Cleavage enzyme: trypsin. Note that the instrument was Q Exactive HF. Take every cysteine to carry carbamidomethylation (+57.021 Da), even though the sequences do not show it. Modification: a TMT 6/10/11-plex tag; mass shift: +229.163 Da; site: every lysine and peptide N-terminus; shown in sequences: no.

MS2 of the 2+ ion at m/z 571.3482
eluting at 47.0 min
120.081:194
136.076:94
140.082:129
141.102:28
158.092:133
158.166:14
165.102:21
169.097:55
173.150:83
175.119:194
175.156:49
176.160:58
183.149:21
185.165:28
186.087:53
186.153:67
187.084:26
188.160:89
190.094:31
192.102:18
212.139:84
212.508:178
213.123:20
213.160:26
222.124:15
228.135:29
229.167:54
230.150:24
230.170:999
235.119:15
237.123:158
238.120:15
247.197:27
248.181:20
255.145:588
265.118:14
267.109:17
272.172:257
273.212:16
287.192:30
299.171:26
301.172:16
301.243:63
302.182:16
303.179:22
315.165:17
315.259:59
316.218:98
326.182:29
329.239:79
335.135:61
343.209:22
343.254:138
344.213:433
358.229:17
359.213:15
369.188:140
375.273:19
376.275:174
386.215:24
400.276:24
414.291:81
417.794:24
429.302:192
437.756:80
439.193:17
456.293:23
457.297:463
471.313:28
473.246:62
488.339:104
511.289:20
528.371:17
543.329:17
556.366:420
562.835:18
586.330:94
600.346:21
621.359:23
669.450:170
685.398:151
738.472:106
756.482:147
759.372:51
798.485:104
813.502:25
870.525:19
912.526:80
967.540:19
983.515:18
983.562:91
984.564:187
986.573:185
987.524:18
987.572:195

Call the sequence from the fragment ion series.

The precursor's neutral mass is 1140.682 Da, given m/z 571.3482 and charge 2+.

y series, read from the C-terminus, starting from water plus a proton (19.018):
y1 175.119: +156.101 = R
y2 272.172: +97.053 = P
y3 386.215: +114.043 = N
y4 473.246: +87.031 = S
y5 586.330: +113.084 = L/I
y6 685.398: +99.068 = V
y7 798.485: +113.087 = L/I
Spacing between the final y ion and MH+: 343.20 = N with the terminal +229.16

We read the b series from the N-terminus, starting from a proton (1.007):
b1 344.213: +343.206 = N with the terminal +229.16
b2 457.297: +113.084 = L/I
b3 556.366: +99.069 = V
b4 669.450: +113.084 = L/I
b5 756.482: +87.032 = S
b6 870.525: +114.043 = N
What remains between the final b ion and the whole peptide (MH+, less water)? 253.15 = possibly P + R

It matches NIVLSNPR, which is 1140.682 Da by calculation. Telling L from I takes more than these masses.

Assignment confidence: secure
Matched peaks:
- y1, 175.12
- y2, 272.17
- y3, 386.22
- y4, 473.25
- y5, 586.33
- y6, 685.40
- y7, 798.49
- b1, 344.21
- b2, 457.30
- b3, 556.37
- b4, 669.45
- b5, 756.48
- b6, 870.53
- y1-NH3, 158.09
- y2-NH3, 255.15
- y3-NH3, 369.19
- b5-H2O, 738.47
- a1, 316.22
- a2, 429.30
- a3, 528.37
- parent-NH3²⁺, 562.84
- internal IV-CO, 185.17
- internal IV, 213.16
- internal LSN, 315.17
- tag ion, 230.17